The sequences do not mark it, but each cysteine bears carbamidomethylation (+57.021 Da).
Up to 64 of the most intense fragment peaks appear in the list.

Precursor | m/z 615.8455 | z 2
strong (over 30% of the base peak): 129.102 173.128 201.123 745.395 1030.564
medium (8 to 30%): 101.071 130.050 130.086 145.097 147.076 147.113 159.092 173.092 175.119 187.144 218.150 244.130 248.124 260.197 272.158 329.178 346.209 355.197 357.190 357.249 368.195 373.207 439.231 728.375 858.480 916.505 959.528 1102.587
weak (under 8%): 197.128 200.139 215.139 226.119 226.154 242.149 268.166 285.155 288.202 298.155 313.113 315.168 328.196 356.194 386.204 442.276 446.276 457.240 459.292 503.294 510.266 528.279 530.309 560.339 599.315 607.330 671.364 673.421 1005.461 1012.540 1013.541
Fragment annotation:
m/z 101.071: imm Q
m/z 129.102: y1-H2O
m/z 130.086: y1-NH3
m/z 147.113: y1
m/z 159.092: imm W
m/z 200.139: y2-H2O
m/z 201.123: y2-NH3
m/z 218.150: y2
m/z 272.158: y5-NH3++
m/z 298.155: b2-NH3
m/z 328.196: y3-H2O
m/z 329.178: y3-NH3
m/z 346.209: y3
m/z 459.292: y4
m/z 560.339: y5
m/z 607.330: precursor-NH3++
m/z 673.421: y6
m/z 916.505: y8
m/z 1013.541: b8
m/z 1102.587: y9
Shortlist:
* KWNELTIQAK	0.99
Modified residues: none | Theoretical neutral mass: 1229.6768 Da | Mass error: -0.3 ppm | Bonds covered: 8 of 9 | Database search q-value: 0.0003
Apparently also in the isolation window: SIATLQSNQLR (2+, m/z 615.85): y1 175.119, y2 288.202, b4 373.207, y6 745.395, y7 858.480, y8 959.528, y9 1030.564

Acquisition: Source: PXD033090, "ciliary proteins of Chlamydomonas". Source organism: Chlamydomonas reinhardtii. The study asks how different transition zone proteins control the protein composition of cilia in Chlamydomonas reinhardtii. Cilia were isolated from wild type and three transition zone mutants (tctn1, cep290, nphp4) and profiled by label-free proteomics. The digest was prepared with trypsin. How were the spectra acquired? On Q Exactive HF, using HCD.